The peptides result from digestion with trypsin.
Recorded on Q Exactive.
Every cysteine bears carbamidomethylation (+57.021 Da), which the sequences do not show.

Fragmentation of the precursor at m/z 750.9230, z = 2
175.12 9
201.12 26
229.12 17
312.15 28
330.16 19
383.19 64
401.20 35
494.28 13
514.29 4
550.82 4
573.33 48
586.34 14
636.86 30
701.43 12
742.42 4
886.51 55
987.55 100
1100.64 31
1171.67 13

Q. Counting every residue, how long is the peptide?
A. 14 residues in total.

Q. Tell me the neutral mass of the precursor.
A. 1499.831 Da = 2 × (m/z − 1.00728).

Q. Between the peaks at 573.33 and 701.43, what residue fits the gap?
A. gap=128.10; residue=lysine (K); residue mass=128.09

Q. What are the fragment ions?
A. y1+ 175.12 | y5+ 573.33 | y6+ 701.43 | y8+ 886.51 | y9+ 987.55 | y9++ 494.28 | y10+ 1100.64 | y10++ 550.82 | y11+ 1171.67 | y11++ 586.34 | y12++ 636.86 | b2+ 229.12 | b3+ 330.16 | b4+ 401.20 | b5+ 514.29 | b3-H2O+ 312.15 | b4-H2O+ 383.19 | a2+ 201.12

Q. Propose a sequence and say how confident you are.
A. DLTAITGQKPVTTR (99%)

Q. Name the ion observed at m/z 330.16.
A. Assignment for m/z 330.16: b3+, i.e. the first 3 residues (DLT), charge 1+.

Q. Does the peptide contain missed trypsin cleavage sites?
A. No.

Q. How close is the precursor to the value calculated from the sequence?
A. Against the calculated m/z of 750.9227, the error is +0.5 ppm.